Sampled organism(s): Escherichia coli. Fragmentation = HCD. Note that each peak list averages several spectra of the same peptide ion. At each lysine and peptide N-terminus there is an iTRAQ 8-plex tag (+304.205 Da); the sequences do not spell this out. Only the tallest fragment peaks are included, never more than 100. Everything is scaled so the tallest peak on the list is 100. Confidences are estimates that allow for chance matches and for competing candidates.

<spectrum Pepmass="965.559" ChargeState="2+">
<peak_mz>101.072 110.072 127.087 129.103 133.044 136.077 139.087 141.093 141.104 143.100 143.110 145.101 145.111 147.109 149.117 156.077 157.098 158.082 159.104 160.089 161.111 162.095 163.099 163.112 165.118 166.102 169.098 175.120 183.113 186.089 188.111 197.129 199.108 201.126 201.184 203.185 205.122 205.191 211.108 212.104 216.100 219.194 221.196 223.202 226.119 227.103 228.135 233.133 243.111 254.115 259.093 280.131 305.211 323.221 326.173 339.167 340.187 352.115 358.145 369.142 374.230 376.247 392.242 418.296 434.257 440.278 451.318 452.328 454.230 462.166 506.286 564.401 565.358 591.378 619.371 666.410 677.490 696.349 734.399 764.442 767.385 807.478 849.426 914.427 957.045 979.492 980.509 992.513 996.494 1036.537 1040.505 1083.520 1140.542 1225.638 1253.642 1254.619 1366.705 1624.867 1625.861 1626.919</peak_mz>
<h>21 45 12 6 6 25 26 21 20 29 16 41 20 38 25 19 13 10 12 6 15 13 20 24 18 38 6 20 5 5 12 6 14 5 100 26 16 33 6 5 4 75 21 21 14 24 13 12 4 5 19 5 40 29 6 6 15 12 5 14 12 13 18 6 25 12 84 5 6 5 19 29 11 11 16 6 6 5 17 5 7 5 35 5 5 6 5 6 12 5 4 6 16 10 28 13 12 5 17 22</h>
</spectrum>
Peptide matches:
  SNIDDFSGLIIK	99%
Theoretical neutral mass: 1929.1033 Da
Matched intensity: 22%
From protein: PTS system N-acetylglucosamine-specific EIICBA component (nagE, P09323)
Position in protein: 620-631
Peaks accounted for:
  451.318 y1 +K
  564.401 y2 +I
  677.490 y3 +I
  392.242 b1 +S
  506.286 b2 +N
  619.371 b3 +I
  734.399 b4 +D
  849.426 b5 +D
  996.494 b6 +F
  1083.520 b7 +S
  1140.542 b8 +G
  1253.642 b9 +L
  1366.705 b10 +I
  591.378 a3
  1225.638 a9
  957.045 prec-NH3++
  305.211 cleaved tag
  452.328 y1 13C